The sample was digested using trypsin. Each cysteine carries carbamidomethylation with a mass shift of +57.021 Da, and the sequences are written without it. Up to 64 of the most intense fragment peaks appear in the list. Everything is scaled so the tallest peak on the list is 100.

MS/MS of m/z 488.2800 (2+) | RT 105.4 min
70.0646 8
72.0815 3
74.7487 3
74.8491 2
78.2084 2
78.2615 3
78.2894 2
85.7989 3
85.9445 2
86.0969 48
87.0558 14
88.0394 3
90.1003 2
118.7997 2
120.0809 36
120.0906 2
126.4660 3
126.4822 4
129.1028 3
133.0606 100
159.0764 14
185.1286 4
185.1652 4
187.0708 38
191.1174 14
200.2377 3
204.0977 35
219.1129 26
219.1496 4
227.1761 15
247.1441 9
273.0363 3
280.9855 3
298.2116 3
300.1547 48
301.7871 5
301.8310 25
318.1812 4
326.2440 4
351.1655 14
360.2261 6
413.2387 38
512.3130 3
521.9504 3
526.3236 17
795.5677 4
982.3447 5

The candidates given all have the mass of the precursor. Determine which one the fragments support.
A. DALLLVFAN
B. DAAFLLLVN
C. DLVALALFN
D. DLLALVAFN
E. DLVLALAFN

DALLLVFAN, choice A. Match counts for b and y ions: 7 for A, 2 for B, 2 for C, 4 for D and 3 for E.

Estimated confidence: 0.99
Fragment annotation:
ion	m/z
imm. V	72.08
imm. L/I	86.10
imm. N	87.06
a1	88.04
imm. F	120.08
y1	133.06
a2	159.08
internal AL	185.13
b2	187.07
internal FA-28	191.12
y2	204.10
internal FA	219.11
internal VF-28	219.15
internal LL	227.18
internal VF	247.14
internal ALL	298.21
b3	300.15
internal VFA	318.18
internal LLV	326.24
y3	351.17
internal LVF	360.23
b4	413.24
b5	526.32